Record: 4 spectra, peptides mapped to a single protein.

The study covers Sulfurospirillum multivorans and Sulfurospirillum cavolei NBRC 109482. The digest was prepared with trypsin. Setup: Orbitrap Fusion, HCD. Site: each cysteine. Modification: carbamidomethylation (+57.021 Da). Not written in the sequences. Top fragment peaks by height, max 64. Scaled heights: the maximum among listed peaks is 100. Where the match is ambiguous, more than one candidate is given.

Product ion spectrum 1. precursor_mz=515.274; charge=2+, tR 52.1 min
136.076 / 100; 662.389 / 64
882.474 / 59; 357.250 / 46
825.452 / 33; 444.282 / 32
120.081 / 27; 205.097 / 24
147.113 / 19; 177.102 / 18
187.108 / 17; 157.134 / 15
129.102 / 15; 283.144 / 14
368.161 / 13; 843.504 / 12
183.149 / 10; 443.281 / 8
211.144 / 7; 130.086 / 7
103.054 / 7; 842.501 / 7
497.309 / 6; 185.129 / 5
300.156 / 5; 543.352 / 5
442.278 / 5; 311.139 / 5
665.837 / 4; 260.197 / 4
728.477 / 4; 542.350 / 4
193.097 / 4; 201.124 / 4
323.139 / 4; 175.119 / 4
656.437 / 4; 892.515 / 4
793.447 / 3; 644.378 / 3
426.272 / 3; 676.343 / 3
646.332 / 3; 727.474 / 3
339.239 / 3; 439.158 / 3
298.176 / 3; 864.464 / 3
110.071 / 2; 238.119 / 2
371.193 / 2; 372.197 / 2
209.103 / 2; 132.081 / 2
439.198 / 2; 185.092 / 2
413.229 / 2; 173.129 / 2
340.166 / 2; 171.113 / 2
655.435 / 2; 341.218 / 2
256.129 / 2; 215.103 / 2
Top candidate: FGYFASPIK
Probability correct: 99%
Annotation: 120.081: imm F, 129.102: y1-18, 130.086: y1-17, 136.076: imm Y, 147.113: y1, 177.102: a2, 183.149: PI-28 internal, 185.092: SP internal, 205.097: b2, 211.144: PI internal, 238.119: ASP-18 internal, 256.129: ASP internal, 260.197: y2, 283.144: YF-28 internal, 298.176: SPI internal, 311.139: YF internal, 339.239: y3-18, 340.166: a3, 357.250: y3, 368.161: b3, 413.229: y7(2+), 426.272: y4-18, 439.198: GYFA internal, 444.282: y4, 497.309: y5-18, 644.378: y6-18, 662.389: y6, 825.452: y7, 864.464: y8-18, 882.474: y8

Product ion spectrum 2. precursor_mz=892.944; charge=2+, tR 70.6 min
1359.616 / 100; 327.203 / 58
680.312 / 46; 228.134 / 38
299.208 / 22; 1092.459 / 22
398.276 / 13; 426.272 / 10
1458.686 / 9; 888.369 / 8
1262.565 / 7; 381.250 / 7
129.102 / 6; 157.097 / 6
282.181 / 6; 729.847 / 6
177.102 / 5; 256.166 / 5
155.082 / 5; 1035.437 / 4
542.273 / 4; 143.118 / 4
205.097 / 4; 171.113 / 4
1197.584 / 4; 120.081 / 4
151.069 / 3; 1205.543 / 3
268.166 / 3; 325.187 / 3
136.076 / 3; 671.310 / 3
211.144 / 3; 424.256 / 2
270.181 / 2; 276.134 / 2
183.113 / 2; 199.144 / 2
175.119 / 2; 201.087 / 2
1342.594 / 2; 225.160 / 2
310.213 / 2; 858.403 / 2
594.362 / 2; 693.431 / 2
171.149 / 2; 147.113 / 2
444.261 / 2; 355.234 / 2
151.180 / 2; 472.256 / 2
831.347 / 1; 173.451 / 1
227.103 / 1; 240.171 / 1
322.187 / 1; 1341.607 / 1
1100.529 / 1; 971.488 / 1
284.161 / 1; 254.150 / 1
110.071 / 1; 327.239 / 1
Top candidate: GVAVVPGIGFGCEGYFR
Probability correct: 99%
Annotation: 120.081: imm F, 129.102: a2, 136.076: imm Y, 143.118: VA-28 internal, 155.082: PG internal, 157.097: b2, 171.113: VA internal, 171.149: VV-28 internal, 175.119: y1, 177.102: GF-28 internal, 199.144: VV internal, 205.097: GF internal, 228.134: b3, 254.150: VPG internal, 268.166: PGI internal, 270.181: VAV internal, 299.208: a4, 322.187: y2, 325.187: PGIG internal, 327.203: b4, 398.276: a5, 426.272: b5, 472.256: PGIGF internal, 542.273: y4, 671.310: y5, 680.312: y12(2+), 693.431: b8, 729.847: y13(2+), 831.347: y6, 888.369: y7, 1035.437: y8, 1092.459: y9, 1205.543: y10, 1262.565: y11, 1341.607: y12-18, 1342.594: y12-17, 1359.616: y12, 1458.686: y13

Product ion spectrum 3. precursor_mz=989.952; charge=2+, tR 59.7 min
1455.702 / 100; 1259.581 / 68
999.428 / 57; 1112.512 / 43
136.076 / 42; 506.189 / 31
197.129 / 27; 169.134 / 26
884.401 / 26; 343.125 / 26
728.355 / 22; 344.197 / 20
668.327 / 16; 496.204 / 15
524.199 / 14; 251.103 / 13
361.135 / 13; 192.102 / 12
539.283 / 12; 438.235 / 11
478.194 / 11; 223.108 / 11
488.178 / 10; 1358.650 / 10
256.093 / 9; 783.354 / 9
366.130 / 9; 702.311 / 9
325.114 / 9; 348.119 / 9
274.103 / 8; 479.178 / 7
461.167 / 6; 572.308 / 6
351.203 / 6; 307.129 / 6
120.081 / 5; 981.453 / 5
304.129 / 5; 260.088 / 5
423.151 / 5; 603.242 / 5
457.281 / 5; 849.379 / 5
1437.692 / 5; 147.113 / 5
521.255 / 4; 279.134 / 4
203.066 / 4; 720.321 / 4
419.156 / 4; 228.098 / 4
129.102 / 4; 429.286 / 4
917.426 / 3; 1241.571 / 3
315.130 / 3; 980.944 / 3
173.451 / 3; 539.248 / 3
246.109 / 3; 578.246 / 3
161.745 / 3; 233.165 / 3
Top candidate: YSDGTPVFIDTDETSGFK
Probability correct: 99%
Annotation: 120.081: imm F, 129.102: y1-18, 136.076: imm Y, 147.113: y1, 169.134: PV-28 internal, 197.129: PV internal, 203.066: SD internal, 223.108: a2, 228.098: TSG-18 internal, 246.109: TSG internal, 251.103: b2, 256.093: DGT-18 internal, 260.088: SDG internal, 274.103: DGT internal, 344.197: PVF internal, 348.119: b3-18, 351.203: y3, 361.135: SDGT internal, 366.130: b3, 423.151: b4, 438.235: y4, 457.281: PVFI internal, 496.204: a5, 506.189: b5-18, 524.199: b5, 539.283: y5, 572.308: PVFID internal, 603.242: b6-18, 668.327: y6, 702.311: b7-18, 720.321: b7, 728.355: y13(2+), 783.354: y7, 849.379: b8-18, 884.401: y8, 980.944: parent-18(2+), 981.453: parent-18(2+) iso1, 999.428: y9, 1112.512: y10, 1241.571: y11-18, 1259.581: y11, 1358.650: y12, 1437.692: y13-18, 1455.702: y13

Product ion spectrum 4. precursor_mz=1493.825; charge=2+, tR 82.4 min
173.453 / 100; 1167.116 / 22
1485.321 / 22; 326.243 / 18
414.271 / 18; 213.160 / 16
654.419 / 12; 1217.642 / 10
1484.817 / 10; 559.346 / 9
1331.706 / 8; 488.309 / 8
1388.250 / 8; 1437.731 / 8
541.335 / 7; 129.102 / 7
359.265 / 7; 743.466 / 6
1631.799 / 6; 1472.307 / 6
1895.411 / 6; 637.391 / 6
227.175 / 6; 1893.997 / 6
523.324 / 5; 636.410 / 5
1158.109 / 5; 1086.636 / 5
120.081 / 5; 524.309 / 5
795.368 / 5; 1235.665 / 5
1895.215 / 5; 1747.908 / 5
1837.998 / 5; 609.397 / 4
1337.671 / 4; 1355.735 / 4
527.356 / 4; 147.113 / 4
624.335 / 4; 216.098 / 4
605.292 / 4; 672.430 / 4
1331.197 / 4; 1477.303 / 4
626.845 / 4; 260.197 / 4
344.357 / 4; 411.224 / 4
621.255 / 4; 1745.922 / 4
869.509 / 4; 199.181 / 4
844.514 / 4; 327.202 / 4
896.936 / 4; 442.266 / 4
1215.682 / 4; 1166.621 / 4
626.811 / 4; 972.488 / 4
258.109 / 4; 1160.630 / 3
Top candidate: VLLLNTPSNPTGSVYSKEELTALAEVLK
Probability correct: 99%
Annotation: 129.102: y1-18, 147.113: y1, 213.160: b2, 260.197: y2, 326.243: b3, 359.265: y3, 442.266: LLNT internal, 488.309: y4, 541.335: y5-18, 559.346: y5, 605.292: PTGSVY internal, 636.410: b6-18, 637.391: b6-17, 654.419: b6, 672.430: y6, 743.466: y7, 844.514: y8, 1086.636: y10, 1158.109: b22(2+), 1167.116: y22(2+), 1215.682: y11, 1217.642: y23(2+), 1331.197: y25(2+), 1331.706: y25(2+) iso1, 1484.817: parent-18(2+), 1485.321: parent-17(2+)

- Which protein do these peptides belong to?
  Aspartate aminotransferase (aspC, A0AA86ALJ5, Sulfurospirillum multivorans).

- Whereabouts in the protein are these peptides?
  YSDGTPVFIDTDETSGFK (118-135), VLLLNTPSNPTGSVYSKEELTALAEVLK (151-178), FGYFASPIK (231-239), GVAVVPGIGFGCEGYFR (334-350).

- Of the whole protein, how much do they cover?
  Covered: 72 of 375 residues = 19%.